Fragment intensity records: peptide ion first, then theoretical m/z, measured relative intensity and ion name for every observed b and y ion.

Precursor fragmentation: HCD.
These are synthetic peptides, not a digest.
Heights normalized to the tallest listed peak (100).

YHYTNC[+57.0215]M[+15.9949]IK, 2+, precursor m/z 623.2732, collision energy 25
147.113(4) y1
260.197(2) y2
301.130(91) b2
464.193(23) b3
493.678(1) b7++
541.742(46) y8++
565.241(3) b4
567.263(3) y4
679.283(1) b5
681.306(7) y5
782.354(28) y6
839.314(1) b6
945.417(100) y7
986.349(3) b7
1099.434(4) b8

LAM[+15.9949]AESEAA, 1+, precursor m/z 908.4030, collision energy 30
161.092(7) y2
185.128(11) b2
332.164(100) b3
403.201(56) b4
532.244(53) b5
619.276(15) b6
748.318(25) b7
819.355(14) b8

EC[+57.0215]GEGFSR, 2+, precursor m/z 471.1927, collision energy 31
175.119(7) y1
262.151(20) y2
290.081(5) b2
347.102(3) b3
406.671(3) y7++
409.219(9) y3
466.241(64) y4
595.283(14) y5
652.305(100) y6
812.336(5) y7

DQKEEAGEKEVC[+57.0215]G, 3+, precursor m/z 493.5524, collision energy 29
236.070(52) y2
244.093(23) b2
315.640(8) b5++
335.138(2) y3
351.159(11) b6++
372.188(3) b3
379.669(2) b7++
425.192(2) y8++
501.230(8) b4
508.238(3) b9++
572.759(55) b10++
592.276(13) y5
618.282(21) y11++
622.294(100) b11++
630.273(28) b5
701.310(12) b6
702.309(13) b12++
721.319(6) y6
758.332(4) b7
778.340(23) y7
849.377(3) y8
887.374(9) b8
1015.469(2) b9
1144.512(1) b10

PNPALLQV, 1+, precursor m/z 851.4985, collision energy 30
212.103(77) b2
246.145(11) y2
309.156(14) b3
380.193(100) b4
493.277(98) b5
606.361(58) b6
640.403(59) y6
734.420(24) b7

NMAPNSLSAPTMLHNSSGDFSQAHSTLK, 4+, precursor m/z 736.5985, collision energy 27
147.113(6) y1
246.091(72) b2
317.128(56) b3
509.769(9) y9++
585.336(3) y5
654.311(3) y18+++
656.373(12) y6
686.662(12) y19+++
710.341(12) y20+++
728.340(19) b7
739.352(19) y21+++
739.847(6) y14++
777.046(6) y22+++
784.431(6) y7
806.057(3) y23+++
808.377(9) y15++
844.071(6) y24+++
864.919(6) y16++
876.422(100) y25+++
877.403(56) b17++
900.101(19) y26+++
1029.489(41) y19++
1065.008(12) y20++
1108.524(31) y21++
1165.066(6) y22++
1208.582(19) y23++
1265.603(6) y24++
1478.687(3) y14

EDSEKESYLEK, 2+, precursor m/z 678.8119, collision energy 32
147.113(100) y1
245.077(32) b2
276.155(74) y2
332.109(13) b3
389.239(34) y3
448.740(24) y7++
461.151(10) b4
513.261(7) y8++
552.303(18) y4
556.777(99) y9++
589.246(9) b5
614.291(47) y10++
639.335(53) y5
718.289(16) b6
768.377(74) y6
805.321(12) b7
896.472(54) y7
968.384(21) b8
1025.515(14) y8
1081.468(14) b9
1112.547(22) y9
1210.511(10) b10
1227.574(4) y10

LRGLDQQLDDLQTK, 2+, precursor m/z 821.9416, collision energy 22
147.113(12) y1
248.160(55) y2
270.192(12) b2
376.219(16) y3
489.303(90) y4
555.325(100) b5
577.794(15) b10++
604.330(74) y5
634.336(8) b11++
683.383(15) b6
698.365(19) b12++
748.889(32) b13++
811.442(14) b7
924.526(11) b8
1039.553(66) b9
1088.558(63) y9
1154.580(95) b10
1267.664(41) b11
1373.691(9) y12
1395.723(61) b12
1496.770(10) b13

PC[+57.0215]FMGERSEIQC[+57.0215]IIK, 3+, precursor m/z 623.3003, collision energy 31
147.113(25) y1
258.091(46) b2
260.197(23) y2
373.281(2) y3
405.159(11) b3
439.686(1) b7++
533.312(6) y4
547.723(7) b9++
573.819(2) y9++
604.265(12) b10++
661.370(5) y5
666.851(17) y11++
668.295(21) b11++
732.371(33) y12++
748.310(19) b12++
774.454(4) y6
804.852(4) b13++
805.905(100) y13++
885.920(95) y14++
990.529(4) y8
1207.523(4) b10
1335.582(2) b11

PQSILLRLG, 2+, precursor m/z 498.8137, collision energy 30
189.123(1) y2
226.119(45) b2
313.151(13) b3
345.224(7) y3
404.756(6) b7++
426.235(4) b4
450.287(2) y8++
458.309(13) y4
461.298(3) b8++
539.319(2) b5
571.393(22) y5
652.403(1) b6
684.477(17) y6
771.509(100) y7
899.567(33) y8

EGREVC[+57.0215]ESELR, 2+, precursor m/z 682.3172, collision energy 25
175.119(52) y1
288.203(33) y2
343.172(9) b3
417.246(6) y3
472.215(9) b4
504.278(27) y4
538.719(9) b9++
617.796(100) y10++
793.351(21) y6
860.357(18) b7
892.419(15) y7
1021.462(18) y8
1076.431(39) b9
1189.515(18) b10

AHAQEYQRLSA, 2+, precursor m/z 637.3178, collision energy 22
177.087(3) y2
209.103(97) b2
280.140(38) b3
290.171(3) y3
408.199(14) b4
446.272(11) y4
492.736(22) b8++
533.270(3) y9++
537.242(16) b5
549.278(80) b9++
574.331(8) y5
592.794(100) b10++
601.799(47) y10++
700.305(7) b6
737.394(17) y6
828.363(8) b7
866.437(19) y7
984.465(2) b8
994.495(32) y8
1065.532(82) y9
1097.549(2) b9

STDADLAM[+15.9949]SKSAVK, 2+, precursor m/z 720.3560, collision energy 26
147.113(54) y1
189.087(19) b2
246.181(23) y2
304.114(38) b3
317.218(4) y3
375.151(27) b4
404.250(31) y4
475.771(15) y9++
490.178(62) b5
532.345(8) y5
533.284(15) y10++
568.803(69) y11++
603.262(27) b6
619.377(27) y6
626.316(85) y12++
674.299(15) b7
676.840(23) y13++
766.413(42) y7
821.335(12) b8
837.450(100) y8
950.534(65) y9
1065.561(54) y10
1136.598(12) y11
1194.531(31) b12
1251.625(31) y12
1293.599(38) b13

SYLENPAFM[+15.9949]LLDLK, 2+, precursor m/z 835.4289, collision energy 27
147.113(8) y1
251.103(72) b2
260.197(14) y2
364.187(39) b3
375.224(20) y3
488.308(8) y4
493.229(21) b4
532.296(18) y9++
601.392(8) y5
607.272(12) b5
704.325(1) b6
710.381(8) y12++
748.427(10) y6
775.362(2) b7
895.496(12) y7
922.430(2) b8
966.533(9) y8
1063.586(100) y9
1069.466(2) b9
1177.629(35) y10
1182.550(2) b10
1295.634(1) b11
1306.671(22) y11
1419.755(7) y12